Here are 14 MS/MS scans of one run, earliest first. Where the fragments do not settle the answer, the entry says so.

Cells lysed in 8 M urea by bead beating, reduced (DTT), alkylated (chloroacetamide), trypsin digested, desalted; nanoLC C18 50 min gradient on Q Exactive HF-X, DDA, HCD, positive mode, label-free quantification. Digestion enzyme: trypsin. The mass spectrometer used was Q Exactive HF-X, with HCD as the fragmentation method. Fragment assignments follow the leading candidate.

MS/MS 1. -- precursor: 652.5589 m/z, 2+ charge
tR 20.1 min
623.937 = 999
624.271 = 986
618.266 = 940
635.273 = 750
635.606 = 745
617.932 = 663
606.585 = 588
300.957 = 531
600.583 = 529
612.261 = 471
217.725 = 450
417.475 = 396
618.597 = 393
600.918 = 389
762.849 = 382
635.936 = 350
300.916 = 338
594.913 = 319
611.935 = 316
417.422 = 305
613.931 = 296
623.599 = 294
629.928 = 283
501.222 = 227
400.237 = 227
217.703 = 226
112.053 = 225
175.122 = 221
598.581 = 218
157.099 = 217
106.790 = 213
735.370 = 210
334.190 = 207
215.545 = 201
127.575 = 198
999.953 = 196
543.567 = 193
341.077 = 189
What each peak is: none made
Leading candidate: no peptide assigned

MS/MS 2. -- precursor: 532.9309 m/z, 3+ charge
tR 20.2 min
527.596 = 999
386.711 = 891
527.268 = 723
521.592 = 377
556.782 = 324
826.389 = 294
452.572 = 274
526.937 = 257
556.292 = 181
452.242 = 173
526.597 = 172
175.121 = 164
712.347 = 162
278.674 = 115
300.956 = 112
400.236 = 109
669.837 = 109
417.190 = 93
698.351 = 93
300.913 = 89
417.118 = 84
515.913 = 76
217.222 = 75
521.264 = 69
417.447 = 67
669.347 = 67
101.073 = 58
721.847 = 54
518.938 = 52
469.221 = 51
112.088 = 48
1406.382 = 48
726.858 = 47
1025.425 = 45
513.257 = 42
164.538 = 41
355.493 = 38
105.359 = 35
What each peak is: none made
Leading candidate: not identified

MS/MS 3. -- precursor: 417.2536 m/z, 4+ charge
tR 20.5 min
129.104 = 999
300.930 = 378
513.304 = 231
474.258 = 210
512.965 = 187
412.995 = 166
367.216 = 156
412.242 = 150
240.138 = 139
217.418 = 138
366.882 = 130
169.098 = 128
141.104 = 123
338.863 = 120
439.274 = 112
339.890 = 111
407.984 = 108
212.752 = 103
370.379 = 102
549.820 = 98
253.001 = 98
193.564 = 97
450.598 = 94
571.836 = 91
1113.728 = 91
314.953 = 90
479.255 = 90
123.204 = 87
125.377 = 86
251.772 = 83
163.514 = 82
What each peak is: none made
Leading candidate: no reliable match

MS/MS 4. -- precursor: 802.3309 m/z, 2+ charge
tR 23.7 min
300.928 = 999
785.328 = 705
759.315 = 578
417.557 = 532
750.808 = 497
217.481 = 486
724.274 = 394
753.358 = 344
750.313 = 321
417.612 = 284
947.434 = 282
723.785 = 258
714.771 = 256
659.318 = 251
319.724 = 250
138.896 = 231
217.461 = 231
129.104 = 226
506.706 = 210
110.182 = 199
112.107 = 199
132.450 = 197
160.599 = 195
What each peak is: none made
Leading candidate: unknown

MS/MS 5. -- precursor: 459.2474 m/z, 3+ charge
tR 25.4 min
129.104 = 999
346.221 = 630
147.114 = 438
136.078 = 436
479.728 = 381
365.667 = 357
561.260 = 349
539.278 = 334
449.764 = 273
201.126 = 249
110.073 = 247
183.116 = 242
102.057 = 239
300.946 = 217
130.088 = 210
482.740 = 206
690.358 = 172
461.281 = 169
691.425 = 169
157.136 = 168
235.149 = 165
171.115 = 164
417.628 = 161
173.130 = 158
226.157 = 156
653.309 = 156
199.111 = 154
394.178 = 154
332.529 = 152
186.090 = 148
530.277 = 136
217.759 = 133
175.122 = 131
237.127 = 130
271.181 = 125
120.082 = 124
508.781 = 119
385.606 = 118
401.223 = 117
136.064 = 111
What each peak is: 147.114: y1 +K, 539.278: y9^2+, 186.090: b2 +NA, 130.088: y1-NH3, 530.277: y9-H2O^2+, 271.181: a3
Leading candidate: NAIESKLEQTDK
Confidence: tentative, 40%
Alternatives: other - tentative, 60%

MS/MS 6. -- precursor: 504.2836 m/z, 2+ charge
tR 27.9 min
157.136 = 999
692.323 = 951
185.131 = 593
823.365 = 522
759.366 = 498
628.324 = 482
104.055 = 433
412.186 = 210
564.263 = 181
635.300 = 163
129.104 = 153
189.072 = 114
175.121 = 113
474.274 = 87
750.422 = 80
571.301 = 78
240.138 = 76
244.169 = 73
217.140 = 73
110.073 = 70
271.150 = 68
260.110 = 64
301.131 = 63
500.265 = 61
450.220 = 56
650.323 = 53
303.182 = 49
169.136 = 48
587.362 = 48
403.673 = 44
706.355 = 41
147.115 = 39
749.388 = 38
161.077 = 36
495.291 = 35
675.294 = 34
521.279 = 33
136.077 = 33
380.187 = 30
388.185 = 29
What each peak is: 147.115: y1 +K, 474.274: y5, 587.362: y6 +L, 750.422: y7 +Y, 240.138: b2-H2O, 136.077: Imm-Y
Leading candidate: EKYLGVNGK
Confidence: tentative, 50%
Alternatives: other - tentative, 50%

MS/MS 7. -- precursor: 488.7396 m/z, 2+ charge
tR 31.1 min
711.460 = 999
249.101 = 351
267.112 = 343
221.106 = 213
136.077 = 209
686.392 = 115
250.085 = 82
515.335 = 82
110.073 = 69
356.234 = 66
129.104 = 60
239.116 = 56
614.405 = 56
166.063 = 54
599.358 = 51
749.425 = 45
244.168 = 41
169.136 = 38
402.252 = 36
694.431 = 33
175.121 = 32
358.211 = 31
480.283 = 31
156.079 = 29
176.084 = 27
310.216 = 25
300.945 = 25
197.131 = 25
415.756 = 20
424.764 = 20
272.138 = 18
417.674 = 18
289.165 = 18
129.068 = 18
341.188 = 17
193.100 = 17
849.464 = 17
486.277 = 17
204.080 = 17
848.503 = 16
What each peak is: none made
Leading candidate: unknown

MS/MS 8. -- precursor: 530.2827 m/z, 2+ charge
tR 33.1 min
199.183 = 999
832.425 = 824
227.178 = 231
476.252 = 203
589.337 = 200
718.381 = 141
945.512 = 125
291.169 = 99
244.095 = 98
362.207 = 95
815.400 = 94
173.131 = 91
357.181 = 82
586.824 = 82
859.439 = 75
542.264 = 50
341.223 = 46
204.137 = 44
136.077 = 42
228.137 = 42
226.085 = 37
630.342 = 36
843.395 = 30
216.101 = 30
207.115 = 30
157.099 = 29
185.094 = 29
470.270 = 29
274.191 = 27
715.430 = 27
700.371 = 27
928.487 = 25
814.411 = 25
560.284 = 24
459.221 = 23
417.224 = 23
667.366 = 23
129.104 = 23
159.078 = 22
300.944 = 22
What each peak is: 274.191: y2 +VR, 560.284: y5 +GND, 859.439: y8 +GEI, 542.264: y5-H2O, 173.131: a2
Leading candidate: TVGEIGNDVR
Confidence: doubtful, 35%
Alternatives: other - leaning, 65%

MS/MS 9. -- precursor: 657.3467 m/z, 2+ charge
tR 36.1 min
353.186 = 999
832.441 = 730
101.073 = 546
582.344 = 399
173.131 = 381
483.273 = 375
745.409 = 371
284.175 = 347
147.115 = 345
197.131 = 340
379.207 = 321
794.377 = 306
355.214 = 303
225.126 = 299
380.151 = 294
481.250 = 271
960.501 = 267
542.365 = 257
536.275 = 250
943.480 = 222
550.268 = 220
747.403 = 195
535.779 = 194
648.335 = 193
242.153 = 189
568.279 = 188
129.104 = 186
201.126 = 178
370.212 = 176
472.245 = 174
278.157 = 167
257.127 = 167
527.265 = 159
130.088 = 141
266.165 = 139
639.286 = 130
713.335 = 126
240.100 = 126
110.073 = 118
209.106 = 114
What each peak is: 147.115: y1 +K, 284.175: y2 +H, 943.480: b8, 472.245: b8^2+, 130.088: y1-NH3, 101.073: a1, 648.335: precursor-H2O^2+, 110.073: Imm-H
Leading candidate: QSIDKELESHK
Confidence: doubtful, 30%
Alternatives: other - leaning, 70%

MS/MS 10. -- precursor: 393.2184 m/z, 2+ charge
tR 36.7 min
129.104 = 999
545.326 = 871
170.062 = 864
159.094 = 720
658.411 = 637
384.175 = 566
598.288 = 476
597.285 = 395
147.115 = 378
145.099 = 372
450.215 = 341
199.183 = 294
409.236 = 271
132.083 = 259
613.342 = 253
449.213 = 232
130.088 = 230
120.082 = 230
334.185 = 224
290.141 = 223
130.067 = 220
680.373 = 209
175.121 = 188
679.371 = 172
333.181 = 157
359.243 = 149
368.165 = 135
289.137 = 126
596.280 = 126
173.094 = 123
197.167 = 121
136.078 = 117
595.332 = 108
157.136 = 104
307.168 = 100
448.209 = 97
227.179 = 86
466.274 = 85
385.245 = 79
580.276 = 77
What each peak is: 147.115: y1 +K, 466.274: y4 +GYV, 613.342: y5 +F, 173.094: b2 +TA, 129.104: y1-H2O, 130.088: y1-NH3, 145.099: a2, 120.082: Imm-F, 136.078: Imm-Y
Leading candidate: TAFGYVK
Confidence: tentative, 45%
Alternatives: other - tentative, 55%

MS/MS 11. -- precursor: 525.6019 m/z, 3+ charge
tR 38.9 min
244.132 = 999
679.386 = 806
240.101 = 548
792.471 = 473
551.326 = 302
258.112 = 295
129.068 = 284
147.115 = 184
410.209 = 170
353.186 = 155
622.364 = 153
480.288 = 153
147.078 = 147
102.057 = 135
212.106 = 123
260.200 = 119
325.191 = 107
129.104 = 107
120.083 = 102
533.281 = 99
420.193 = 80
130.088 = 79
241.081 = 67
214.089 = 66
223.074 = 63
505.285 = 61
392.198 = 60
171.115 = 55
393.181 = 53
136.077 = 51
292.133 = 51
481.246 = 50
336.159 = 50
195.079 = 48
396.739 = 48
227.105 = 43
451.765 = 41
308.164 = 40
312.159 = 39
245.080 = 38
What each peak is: none made
Leading candidate: unidentified

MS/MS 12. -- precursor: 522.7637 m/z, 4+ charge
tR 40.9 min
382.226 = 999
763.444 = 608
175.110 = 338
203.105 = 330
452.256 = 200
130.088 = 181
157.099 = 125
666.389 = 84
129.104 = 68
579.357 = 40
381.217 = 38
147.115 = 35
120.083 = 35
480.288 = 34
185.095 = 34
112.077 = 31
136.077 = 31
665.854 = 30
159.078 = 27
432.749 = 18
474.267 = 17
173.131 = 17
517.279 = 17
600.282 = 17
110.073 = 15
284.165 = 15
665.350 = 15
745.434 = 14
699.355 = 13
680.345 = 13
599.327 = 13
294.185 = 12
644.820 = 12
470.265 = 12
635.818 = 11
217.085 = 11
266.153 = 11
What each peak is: 147.115: y1 +K, 644.820: y11^2+, 600.282: b5, 699.355: b6 +V, 130.088: y1-NH3, 635.818: y11-H2O^2+, 110.073: Imm-H, 136.077: Imm-Y
Leading candidate: YAHLDVTPDHTATENYLK
Confidence: tentative, 60%
Alternatives: other - tentative, 40%

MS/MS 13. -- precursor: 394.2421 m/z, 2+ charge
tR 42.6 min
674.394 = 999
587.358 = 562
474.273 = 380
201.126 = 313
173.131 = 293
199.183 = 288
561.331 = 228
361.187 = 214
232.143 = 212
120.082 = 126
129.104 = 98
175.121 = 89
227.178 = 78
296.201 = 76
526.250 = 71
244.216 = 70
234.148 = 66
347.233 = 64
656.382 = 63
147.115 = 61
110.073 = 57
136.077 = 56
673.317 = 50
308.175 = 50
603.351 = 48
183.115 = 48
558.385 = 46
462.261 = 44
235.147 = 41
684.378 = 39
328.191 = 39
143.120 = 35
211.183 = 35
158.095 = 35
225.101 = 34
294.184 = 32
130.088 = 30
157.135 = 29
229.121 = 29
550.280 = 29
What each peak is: 175.121: y1 +R, 232.143: y2 +G, 361.187: y3 +E, 474.273: y4 +L, 587.358: y5 +L, 294.184: y5^2+, 674.394: y6 +S, 201.126: b2 +IS, 158.095: y1-NH3, 656.382: y6-H2O, 183.115: b2-H2O, 296.201: b3-H2O, 173.131: a2, 199.183: internal LL-CO, 227.178: internal LL
Leading candidate: ISLLEGR
Confidence: confident, 98%
Explained intensity: 71%
Order not shown by the fragments: none

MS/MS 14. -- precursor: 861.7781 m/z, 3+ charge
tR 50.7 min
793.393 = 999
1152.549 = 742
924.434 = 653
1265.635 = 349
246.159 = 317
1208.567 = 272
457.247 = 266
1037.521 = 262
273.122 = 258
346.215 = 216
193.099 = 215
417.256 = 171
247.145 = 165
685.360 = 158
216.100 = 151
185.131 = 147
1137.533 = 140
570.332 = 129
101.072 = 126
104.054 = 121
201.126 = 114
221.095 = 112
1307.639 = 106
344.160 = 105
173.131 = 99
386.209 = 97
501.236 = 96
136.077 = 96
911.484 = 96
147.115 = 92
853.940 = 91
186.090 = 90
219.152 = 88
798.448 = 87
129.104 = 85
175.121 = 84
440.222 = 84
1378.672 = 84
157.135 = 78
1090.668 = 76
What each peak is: 147.115: y1 +K, 911.484: y17^2+, 201.126: b2 +VT, 129.104: y1-H2O, 173.131: a2, 101.072: Imm-Q, 104.054: Imm-M
Leading candidate: VTSQNTMVDVQNAAANLHNVTIDK
Confidence: tentative, 55%
Alternatives: other - tentative, 45%